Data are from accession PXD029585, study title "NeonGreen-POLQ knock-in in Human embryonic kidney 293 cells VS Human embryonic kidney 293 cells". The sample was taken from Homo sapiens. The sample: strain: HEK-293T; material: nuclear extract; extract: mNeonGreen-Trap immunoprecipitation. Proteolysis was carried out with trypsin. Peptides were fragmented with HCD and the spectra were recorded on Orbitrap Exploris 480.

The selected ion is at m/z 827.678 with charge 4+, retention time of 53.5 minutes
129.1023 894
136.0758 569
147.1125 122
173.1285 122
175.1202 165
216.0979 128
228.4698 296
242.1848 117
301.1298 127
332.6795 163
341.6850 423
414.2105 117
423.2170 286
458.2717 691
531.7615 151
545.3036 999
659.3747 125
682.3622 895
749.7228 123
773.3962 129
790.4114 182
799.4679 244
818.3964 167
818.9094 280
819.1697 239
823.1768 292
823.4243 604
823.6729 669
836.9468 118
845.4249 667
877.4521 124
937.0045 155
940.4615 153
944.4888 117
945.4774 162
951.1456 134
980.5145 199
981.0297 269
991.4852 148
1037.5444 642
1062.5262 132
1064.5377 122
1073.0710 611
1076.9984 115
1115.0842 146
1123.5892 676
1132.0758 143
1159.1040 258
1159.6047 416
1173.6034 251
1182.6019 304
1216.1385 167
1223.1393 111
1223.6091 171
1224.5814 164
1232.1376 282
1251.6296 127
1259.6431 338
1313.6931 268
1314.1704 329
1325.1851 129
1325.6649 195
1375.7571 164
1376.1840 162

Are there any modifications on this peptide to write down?
No reportable modification.

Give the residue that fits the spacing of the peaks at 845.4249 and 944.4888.
Delta = 99.0639; match: valine (V) (residue mass 99.0684).

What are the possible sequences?
KLNTTTMSNATANSSIRPIFGGTVYHSPVSR
Estimated confidence: near certain, 99%

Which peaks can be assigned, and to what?
- 175.12: y1+ +R
- 458.27: y4+ +PVS
- 545.30: y5+ +S
- 682.36: y6+ +H
- 341.69: y6++
- 845.42: y7+ +Y
- 423.22: y7++
- 944.49: y8+ +V
- 836.95: y15++
- 937.00: y17++ +SI
- 980.51: y18++ +S
- 1037.54: y19++ +N
- 1073.07: y20++ +A
- 1123.59: y21++ +T
- 1159.10: y22++ +A
- 1216.14: y23++ +N
- 1259.64: y24++ +S
- 951.15: y27+++ +TTM
- 242.18: b2+ +KL
- 659.37: b6+
- 790.41: b7+ +M
- 877.45: b8+ +S
- 991.49: b9+ +N
- 1062.53: b10+ +A
- 531.76: b10++
- 818.40: b16++
- 1132.08: b22++
- 1182.60: b23++ +T
- 1232.14: b24++ +V
- 332.68: y6-H2O++
- 414.21: y7-H2O++
- 1064.54: y20-NH3++
- 1115.08: y21-NH3++
- 773.40: b7-NH3+
- 1173.60: b23-H2O++
- 1223.14: b24-H2O++
- 1223.61: b24-NH3++
- 823.18: p-H2O++++
- 823.42: p-NH3++++
- 216.10: NT internal
- 301.13: YH internal
- 136.08: imm(Y)
- 823.67: p-NH3++++ M+1
- 1159.60: y22++ M+1